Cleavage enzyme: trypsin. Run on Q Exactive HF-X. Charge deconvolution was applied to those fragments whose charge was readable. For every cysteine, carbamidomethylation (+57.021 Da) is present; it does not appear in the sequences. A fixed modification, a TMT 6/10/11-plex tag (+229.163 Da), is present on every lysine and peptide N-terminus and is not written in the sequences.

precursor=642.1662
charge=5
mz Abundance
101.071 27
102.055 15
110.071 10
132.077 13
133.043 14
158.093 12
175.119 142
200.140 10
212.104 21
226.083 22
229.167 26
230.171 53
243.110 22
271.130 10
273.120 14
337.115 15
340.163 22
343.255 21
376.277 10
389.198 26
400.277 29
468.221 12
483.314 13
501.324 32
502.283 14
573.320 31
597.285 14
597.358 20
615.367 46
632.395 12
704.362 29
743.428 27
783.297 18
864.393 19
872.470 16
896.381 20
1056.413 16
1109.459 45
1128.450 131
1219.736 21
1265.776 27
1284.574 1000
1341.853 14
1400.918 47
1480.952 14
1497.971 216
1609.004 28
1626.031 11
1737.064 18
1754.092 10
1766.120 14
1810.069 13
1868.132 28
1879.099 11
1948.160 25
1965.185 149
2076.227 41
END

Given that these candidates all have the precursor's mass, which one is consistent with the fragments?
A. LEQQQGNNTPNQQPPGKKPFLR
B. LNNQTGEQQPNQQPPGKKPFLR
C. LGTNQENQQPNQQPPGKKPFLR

C
Count the b and y ions that match: 8 for A, 8 for B and 13 for C.

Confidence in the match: very high, 99%
What each peak is: 101.071 (Imm-Q), 102.055 (Imm-E), 158.093 (y1-NH3), 175.119 (y1), 230.171 (whole tag), 273.120 (int. GTN), 340.163 (int. QPN), 343.255 (b1), 400.277 (b2), 468.221 (int. NQQP), 483.314 (b3-H2O), 501.324 (b3), 597.358 (b4-H2O), 615.367 (b4), 743.428 (b5), 872.470 (b6), 1400.918 (y8), 1480.952 (y9-NH3), 1497.971 (y9), 1609.004 (y10-NH3), 1626.031 (y10), 1737.064 (y11-NH3), 1754.092 (y11), 1868.132 (y12), 1948.160 (y13-NH3), 1965.185 (y13), 2076.227 (y14-NH3)